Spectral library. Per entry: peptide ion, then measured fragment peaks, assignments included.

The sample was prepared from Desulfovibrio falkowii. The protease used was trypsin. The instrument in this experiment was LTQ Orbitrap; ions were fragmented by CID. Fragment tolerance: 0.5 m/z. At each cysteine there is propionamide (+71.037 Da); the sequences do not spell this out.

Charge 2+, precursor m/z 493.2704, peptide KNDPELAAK
> 175.0 Th / 6
> 176.8 Th / 4
> 186.9 Th / 5
> 217.9 Th / 4 = y2
> 226.1 Th / 5 = b2-NH3
> 244.1 Th / 5
> 269.0 Th / 7
> 271.9 Th / 4
> 318.9 Th / 7
> 336.9 Th / 5
> 340.3 Th / 11
> 352.5 Th / 8
> 358.2 Th / 11 = b3
> 362.4 Th / 4
> 372.0 Th / 8 = y7++
> 386.9 Th / 6
> 388.5 Th / 8
> 394.8 Th / 5
> 403.7 Th / 10
> 404.7 Th / 7
> 405.3 Th / 9
> 420.9 Th / 6
> 421.5 Th / 15
> 424.2 Th / 12
> 430.3 Th / 9
> 433.7 Th / 9
> 439.7 Th / 5
> 441.2 Th / 8
> 444.6 Th / 7
> 446.1 Th / 5
> 448.8 Th / 10
> 454.9 Th / 10 = b4
> 456.1 Th / 8
> 458.4 Th / 10
> 459.0 Th / 9
> 461.8 Th / 17
> 463.9 Th / 5
> 466.7 Th / 14
> 469.4 Th / 12
> 471.0 Th / 18
> 474.5 Th / 27
> 475.5 Th / 59
> 476.3 Th / 65
> 479.2 Th / 6
> 483.7 Th / 56
> 484.8 Th / 100
> 485.6 Th / 23
> 511.2 Th / 9
> 523.9 Th / 4
> 628.0 Th / 35 = y6
> 629.2 Th / 23
> 647.1 Th / 10
> 664.9 Th / 8
> 723.7 Th / 6
> 741.4 Th / 4
> 743.2 Th / 26 = y7
> 768.4 Th / 21 = b7
> 770.8 Th / 6
> 812.4 Th / 5
> 839.2 Th / 8
> 840.6 Th / 5
> 857.2 Th / 63 = y8
> 858.2 Th / 24 = y8 13C
> 869.9 Th / 4
P(correct): 95%

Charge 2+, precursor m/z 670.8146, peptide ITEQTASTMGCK
> 322.4 Th / 21
> 378.3 Th / 42 = y3
> 392.9 Th / 28
> 409.0 Th / 23
> 414.6 Th / 17
> 420.6 Th / 16
> 444.1 Th / 17 = a4
> 525.5 Th / 36
> 529.0 Th / 15
> 542.0 Th / 40
> 545.5 Th / 17
> 546.4 Th / 21
> 553.1 Th / 20
> 563.5 Th / 87
> 570.6 Th / 19
> 571.8 Th / 13
> 574.3 Th / 13
> 582.2 Th / 30
> 589.7 Th / 14
> 590.9 Th / 28
> 593.1 Th / 15 = y5-NH3
> 596.4 Th / 39
> 600.3 Th / 24
> 605.7 Th / 32
> 606.8 Th / 13
> 607.6 Th / 20
> 608.6 Th / 37
> 610.1 Th / 30 = y5
> 614.3 Th / 28 = y11++
> 621.1 Th / 61
> 623.9 Th / 15
> 624.5 Th / 46
> 626.6 Th / 66
> 627.7 Th / 17
> 632.1 Th / 12
> 636.6 Th / 17
> 644.1 Th / 74 = b6
> 646.7 Th / 35
> 647.6 Th / 26
> 652.3 Th / 59
> 653.1 Th / 48
> 654.4 Th / 17
> 658.1 Th / 13
> 659.1 Th / 22
> 661.8 Th / 100 = precursor-H2O++
> 672.9 Th / 26
> 697.5 Th / 26 = y6
> 704.5 Th / 24
> 706.1 Th / 29
> 707.6 Th / 26
> 720.6 Th / 13
> 754.0 Th / 25
> 768.5 Th / 36 = y7
> 770.1 Th / 28
> 803.1 Th / 29
> 869.4 Th / 28 = y8
> 870.0 Th / 22
> 899.5 Th / 18
> 922.6 Th / 19
> 929.8 Th / 29
> 1029.8 Th / 14
> 1194.4 Th / 24 = b11
> 1219.6 Th / 16
> 1227.4 Th / 25 = y11
P(correct): 99%

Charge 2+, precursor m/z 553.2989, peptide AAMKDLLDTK
> 228.9 Th / 3
> 230.0 Th / 3
> 231.0 Th / 2
> 248.1 Th / 38 = y2
> 256.2 Th / 3 = b3-H2O
> 259.8 Th / 2
> 262.4 Th / 2
> 363.0 Th / 4
> 394.6 Th / 2
> 457.2 Th / 3
> 469.2 Th / 2
> 474.5 Th / 3
> 475.7 Th / 3
> 476.5 Th / 4
> 481.6 Th / 9
> 482.5 Th / 20 = y8++
> 490.5 Th / 3
> 491.7 Th / 3
> 506.9 Th / 3
> 508.8 Th / 2
> 509.6 Th / 3
> 511.0 Th / 3
> 512.9 Th / 10
> 514.9 Th / 2
> 517.3 Th / 6 = b5
> 518.0 Th / 7
> 522.2 Th / 2
> 525.6 Th / 3
> 527.6 Th / 3
> 535.5 Th / 11
> 544.2 Th / 11 = precursor-H2O++
> 572.0 Th / 5
> 574.8 Th / 2
> 585.1 Th / 2
> 585.9 Th / 3
> 589.1 Th / 9 = y5
> 590.2 Th / 8
> 603.6 Th / 4
> 611.5 Th / 4
> 630.4 Th / 5 = b6
> 635.2 Th / 2
> 657.5 Th / 2
> 664.3 Th / 2
> 686.3 Th / 2 = y6-H2O
> 704.4 Th / 36 = y6
> 705.5 Th / 4 = y6 13C
> 715.9 Th / 4
> 717.2 Th / 6
> 718.4 Th / 11
> 743.1 Th / 4
> 744.3 Th / 3
> 813.8 Th / 2
> 814.6 Th / 3
> 832.6 Th / 9 = y7
> 833.5 Th / 3 = y7 13C
> 840.2 Th / 4
> 858.4 Th / 100 = b8
> 859.5 Th / 24 = b8 13C
> 941.5 Th / 2 = b9-H2O
> 959.4 Th / 7 = b9
> 960.4 Th / 4 = b9 13C
> 963.5 Th / 6 = y8
> 964.7 Th / 8
> 991.4 Th / 4
P(correct): 99%

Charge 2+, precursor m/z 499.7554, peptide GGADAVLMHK
> 185.9 Th / 26 = b3
> 243.7 Th / 16
> 249.2 Th / 26
> 257.7 Th / 17
> 269.2 Th / 15
> 285.1 Th / 17
> 344.2 Th / 15
> 350.8 Th / 29
> 360.9 Th / 14
> 368.5 Th / 28
> 371.3 Th / 13
> 382.1 Th / 37
> 393.8 Th / 15
> 397.1 Th / 13 = y3-H2O
> 411.1 Th / 20
> 412.7 Th / 12
> 415.0 Th / 32 = y3
> 420.3 Th / 16
> 424.0 Th / 26
> 425.2 Th / 26
> 433.7 Th / 14
> 436.0 Th / 24
> 443.0 Th / 29
> 450.3 Th / 65
> 451.0 Th / 20
> 453.5 Th / 39
> 454.2 Th / 16
> 454.9 Th / 37
> 459.0 Th / 12
> 467.9 Th / 31
> 469.8 Th / 14
> 471.0 Th / 84 = b6
> 472.1 Th / 16 = b6 13C
> 476.1 Th / 16
> 481.2 Th / 84
> 482.3 Th / 30
> 488.2 Th / 31
> 490.6 Th / 58 = precursor-H2O++
> 491.6 Th / 14
> 494.7 Th / 15
> 517.7 Th / 13
> 528.2 Th / 83 = y4
> 529.5 Th / 17
> 549.5 Th / 13
> 552.5 Th / 13
> 560.1 Th / 18
> 575.2 Th / 33
> 583.5 Th / 20
> 585.3 Th / 13
> 609.0 Th / 17
> 627.5 Th / 100 = y5
> 628.4 Th / 38 = y5 13C
> 639.9 Th / 17
> 640.8 Th / 66
> 696.3 Th / 19
> 697.6 Th / 36
> 698.5 Th / 30
> 699.3 Th / 46
> 722.2 Th / 78
> 723.3 Th / 27
> 731.4 Th / 23
> 802.5 Th / 14
> 852.4 Th / 58 = b9
> 853.6 Th / 21 = b9 13C
P(correct): 99%